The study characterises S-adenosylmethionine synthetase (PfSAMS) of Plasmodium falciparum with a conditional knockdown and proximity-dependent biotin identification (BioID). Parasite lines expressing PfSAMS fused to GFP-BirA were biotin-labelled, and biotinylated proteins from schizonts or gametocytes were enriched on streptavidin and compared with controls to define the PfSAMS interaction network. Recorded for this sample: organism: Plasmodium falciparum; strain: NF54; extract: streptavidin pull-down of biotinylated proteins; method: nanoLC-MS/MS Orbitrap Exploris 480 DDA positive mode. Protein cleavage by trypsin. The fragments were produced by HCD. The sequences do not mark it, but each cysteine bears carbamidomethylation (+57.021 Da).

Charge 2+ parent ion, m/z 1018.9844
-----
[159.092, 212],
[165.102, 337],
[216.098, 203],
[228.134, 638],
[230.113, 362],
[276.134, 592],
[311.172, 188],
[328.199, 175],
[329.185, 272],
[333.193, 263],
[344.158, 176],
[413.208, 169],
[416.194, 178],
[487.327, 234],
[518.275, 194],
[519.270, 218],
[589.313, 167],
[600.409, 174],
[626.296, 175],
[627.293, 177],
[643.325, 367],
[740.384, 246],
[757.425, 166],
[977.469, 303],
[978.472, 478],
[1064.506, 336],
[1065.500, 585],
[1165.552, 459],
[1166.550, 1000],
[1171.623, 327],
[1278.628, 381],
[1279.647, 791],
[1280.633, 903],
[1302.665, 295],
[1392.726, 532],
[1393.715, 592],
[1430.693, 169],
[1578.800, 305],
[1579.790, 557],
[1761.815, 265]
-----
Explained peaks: y_4 (487.327), y_5 (600.409), y_9 (1171.623), y_10 (1302.665), y_14 (1761.815), b_2 (276.134), y_10-NH3 2+ (643.325)
Call: FQEDSQMCTYFLNILK
Est. probability: 90%
PTMs: only the fixed ones | Formula: C91H137N21O28S2 | Precursor mass error: +7.8 ppm | Explained intensity: 16% | Backbone bonds with an ion: 5 of 15 | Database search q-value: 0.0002
Looks chimeric with: INTQWLLTSGTTEANAWK, 2+, precursor 1017.52. Ions: b_2 (228.134), b_3 (329.185), y_2 (333.193), y_4 (518.275), y_5 (589.313), y_9 (977.469), y_10 (1064.506), y_11 (1165.552), y_12 (1278.628)